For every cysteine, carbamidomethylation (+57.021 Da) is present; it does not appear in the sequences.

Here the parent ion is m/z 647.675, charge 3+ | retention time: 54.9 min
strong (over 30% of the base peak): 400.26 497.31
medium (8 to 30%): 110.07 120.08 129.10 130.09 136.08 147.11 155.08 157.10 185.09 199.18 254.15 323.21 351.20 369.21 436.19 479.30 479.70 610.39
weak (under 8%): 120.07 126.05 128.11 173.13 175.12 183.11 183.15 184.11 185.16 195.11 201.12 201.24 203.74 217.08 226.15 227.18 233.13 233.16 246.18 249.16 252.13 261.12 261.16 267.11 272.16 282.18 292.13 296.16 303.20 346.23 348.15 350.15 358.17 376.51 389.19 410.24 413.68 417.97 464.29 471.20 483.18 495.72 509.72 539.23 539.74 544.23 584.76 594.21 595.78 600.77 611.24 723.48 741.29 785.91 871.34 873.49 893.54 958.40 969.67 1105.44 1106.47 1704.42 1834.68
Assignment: SPYQEHTDFLLIPPGVK [firm]
PTMs: none | Elemental formula: C91H137N21O26 | Intensity explained: 68% | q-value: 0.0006 | Measured neutral mass: 1940.003 Da | Order not shown by the fragments: S1-P2, Q4-D8, F9-L10
Peak labels: 110.07 is immonium H | 120.08 is immonium F | 129.10 is y1-H2O | 130.09 is y1-NH3 | 136.08 is immonium Y | 147.11 is y1 | 155.08 is internal-PG | 157.10 is a2 | 185.09 is b2 | 195.11 is internal-PP | 199.18 is internal-LL-CO | 217.08 is internal-TD | 227.18 is internal-LL | 233.16 is internal-FL-CO | 246.18 is y2 | 249.16 is y5²⁺ | 252.13 is internal-PPG | 254.15 is internal-PGV | 261.16 is internal-FL | 267.11 is internal-EH | 292.13 is internal-YQ | 303.20 is y3 | 348.15 is b3 | 351.20 is internal-PPGV | 400.26 is y4 | 413.68 is b7-NH3²⁺ | 479.70 is b8²⁺ | 483.18 is internal-EHTD | 497.31 is y5 | 544.23 is b9-H2O²⁺ | 600.77 is b10-H2O²⁺ | 610.39 is y6 | 723.48 is y7 | 958.40 is b8

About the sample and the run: Sample: Arabidopsis thaliana. Experimental condition: material: seedlings, 3 days old; strain: Col-0; genotype: pACTIN2::FLAG-eL18y transgenic; extract: anti-FLAG immunoprecipitate; method: in-gel digest, nanoLC-MS/MS Q Exactive. Digested with trypsin. The fragmentation method was HCD.